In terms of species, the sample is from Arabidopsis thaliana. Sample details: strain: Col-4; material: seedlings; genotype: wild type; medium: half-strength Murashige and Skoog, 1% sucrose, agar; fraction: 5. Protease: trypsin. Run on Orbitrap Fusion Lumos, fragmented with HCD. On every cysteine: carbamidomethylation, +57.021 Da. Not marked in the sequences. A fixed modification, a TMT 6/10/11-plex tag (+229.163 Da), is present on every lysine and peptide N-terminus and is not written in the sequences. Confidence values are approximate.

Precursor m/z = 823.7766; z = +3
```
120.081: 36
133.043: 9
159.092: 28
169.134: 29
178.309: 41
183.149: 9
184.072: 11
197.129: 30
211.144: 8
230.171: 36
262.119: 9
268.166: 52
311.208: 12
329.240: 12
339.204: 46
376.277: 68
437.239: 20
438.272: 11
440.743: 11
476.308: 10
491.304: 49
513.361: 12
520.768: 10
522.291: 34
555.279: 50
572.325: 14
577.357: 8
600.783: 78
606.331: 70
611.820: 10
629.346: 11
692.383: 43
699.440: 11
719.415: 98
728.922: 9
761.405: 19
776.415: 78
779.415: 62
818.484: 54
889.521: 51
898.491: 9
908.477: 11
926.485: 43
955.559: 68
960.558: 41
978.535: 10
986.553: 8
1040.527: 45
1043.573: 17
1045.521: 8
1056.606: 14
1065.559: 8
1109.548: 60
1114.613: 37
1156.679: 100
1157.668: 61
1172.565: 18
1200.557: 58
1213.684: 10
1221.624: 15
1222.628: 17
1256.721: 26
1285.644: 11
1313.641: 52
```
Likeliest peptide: VFTDSFNCLPVAAVIDDK
Confidence in the match: firm, 99%
Elemental formula: C106[13C]8H179N23[15N]2O33S
Monoisotopic mass: 2468.3027 Da
Explained intensity: 60%
Bonds covered: 16 of 17
Observed mass: 2468.308 Da
Residues whose order the peaks leave open: P10-V11
Peak identities:
- 1156.679: y9
- 719.415: y4
- 606.331: y3
- 376.277: y1
- 779.415: b5
- 1200.557: b8
- 818.484: y5
- 1313.641: b9
- 268.166: int. PVA
- 889.521: y6
- 491.304: y2
- 339.204: int. PVAA
- 1040.527: b7
- 692.383: b4
- 926.485: b6
- 960.558: y7
- 230.171: intact tag
- 120.081: immonium F
- 197.129: int. PV
- 169.134: int. PV-CO
- 761.405: b5-H2O
- 1172.565: a8
- 329.240: b1
- 438.272: int. PVAAV
- 1285.644: a9
- 908.477: b6-H2O
- 476.308: b2
- 133.043: immonium C(cam)
- 898.491: a6
- 262.119: int. FN
- 183.149: int. LP-CO
- 577.357: b3
- 211.144: int. LP